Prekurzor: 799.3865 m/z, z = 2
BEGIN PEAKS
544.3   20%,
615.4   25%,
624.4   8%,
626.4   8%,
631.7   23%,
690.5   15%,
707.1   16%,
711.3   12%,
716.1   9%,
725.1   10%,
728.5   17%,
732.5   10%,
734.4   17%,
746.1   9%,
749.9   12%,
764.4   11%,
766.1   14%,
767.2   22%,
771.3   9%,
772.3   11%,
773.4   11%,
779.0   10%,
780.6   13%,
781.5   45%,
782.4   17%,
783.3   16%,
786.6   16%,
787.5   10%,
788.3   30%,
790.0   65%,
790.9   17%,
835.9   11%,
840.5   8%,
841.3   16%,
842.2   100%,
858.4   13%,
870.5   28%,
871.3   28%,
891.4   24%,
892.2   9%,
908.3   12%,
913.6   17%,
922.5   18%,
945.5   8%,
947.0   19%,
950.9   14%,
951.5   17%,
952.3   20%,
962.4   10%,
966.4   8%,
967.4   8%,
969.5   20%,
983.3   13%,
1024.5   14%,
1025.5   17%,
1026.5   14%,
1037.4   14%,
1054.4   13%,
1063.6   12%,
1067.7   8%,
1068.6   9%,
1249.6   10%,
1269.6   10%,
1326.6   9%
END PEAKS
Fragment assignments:
y5+	544.3
y6+ +A	615.4
y7+ +I	728.5
y8+ +Y	891.4
y9+ +A	962.4
y10+ +T	1063.6
y12+ +GE	1249.6
b8+	870.5
b9+ +I	983.3
b10+ +A	1054.4
b12+ +SQ	1269.6
b13+ +G	1326.6
b9-NH3+	966.4
b10-NH3+	1037.4
y13++ or b7+	707.1
precursor-H2O++	790.0
y8+ M+1	892.2
Best candidate: NAYGETAYIASQGPR (prob. 0.99)
Modifications: none
Precursor mass error: +3.3 ppm
Explained intensity: 28%
Protein: protein-tyrosine-phosphatase (A0A8W8NZD5)
Residues: 668-682
Observed mass: 1596.758 Da
Order not fixed by the main ion series: N1-Y3, G4-E5, S11-Q12, P14-R15

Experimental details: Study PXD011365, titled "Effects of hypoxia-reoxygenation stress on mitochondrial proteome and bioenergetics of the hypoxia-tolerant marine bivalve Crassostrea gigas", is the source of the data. This one is from Magallana gigas. Recorded for this sample: material: gill mitochondria; extract: phosphoprotein-enriched mitochondrial proteins. The protease here was trypsin. Fragment m/z values are accurate only to about 0.5.